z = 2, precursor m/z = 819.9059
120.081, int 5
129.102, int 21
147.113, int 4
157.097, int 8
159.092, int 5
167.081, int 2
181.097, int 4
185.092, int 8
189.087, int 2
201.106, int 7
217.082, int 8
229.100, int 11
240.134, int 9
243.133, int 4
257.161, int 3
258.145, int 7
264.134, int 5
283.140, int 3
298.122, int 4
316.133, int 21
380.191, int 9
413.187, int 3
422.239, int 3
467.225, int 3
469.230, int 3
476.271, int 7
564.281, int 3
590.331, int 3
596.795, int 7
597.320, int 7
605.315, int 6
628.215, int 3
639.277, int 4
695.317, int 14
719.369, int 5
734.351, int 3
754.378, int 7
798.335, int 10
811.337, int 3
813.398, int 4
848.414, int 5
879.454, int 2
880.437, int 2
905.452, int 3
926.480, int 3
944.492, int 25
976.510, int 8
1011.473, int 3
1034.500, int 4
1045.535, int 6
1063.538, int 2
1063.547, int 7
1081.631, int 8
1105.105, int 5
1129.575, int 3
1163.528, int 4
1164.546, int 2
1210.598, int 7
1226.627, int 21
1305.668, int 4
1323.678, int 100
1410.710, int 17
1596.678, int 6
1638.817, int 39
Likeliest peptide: MPSPPGQPLEEKSEL
Confidence: 0.99
Modifications: none
Elemental formula: C71H115N17O25S
Calculated mass: 1637.7971 Da
Precursor error: +0.1 ppm
Share of listed intensity explained: 64%
Bond coverage: 9 of 14
Neutral mass: 1637.797 Da
Peak assignments:
- 157.097: internal PS-CO
- 167.081: internal PS-H2O
- 185.092: internal PS
- 189.087: internal SE-CO
- 201.106: a2
- 217.082: internal SE
- 229.100: b2
- 240.134: internal EK-H2O
- 243.133: y2-H2O
- 258.145: internal EK
- 283.140: internal PGQ
- 298.122: b3-H2O
- 316.133: b3
- 380.191: internal PPGQ
- 413.187: b4
- 469.230: internal PLEE
- 476.271: y4
- 564.281: internal PSPPGQ
- 590.331: internal PPGQPL
- 597.320: internal PLEEK
- 605.315: y5
- 695.317: b7
- 734.351: y6
- 754.378: y14++
- 905.452: b9
- 926.480: y8-H2O
- 944.492: y8
- 1034.500: b10
- 1129.575: y10
- 1163.528: b11
- 1226.627: y11
- 1305.668: y12-H2O
- 1323.678: y12
- 1410.710: y13

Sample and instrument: Sample from Nematostella vectensis. Proteolysis was carried out with trypsin. The peptides were measured on Q Exactive. Processing: isotope clusters collapsed and converted to charge 1; other peaks left as measured.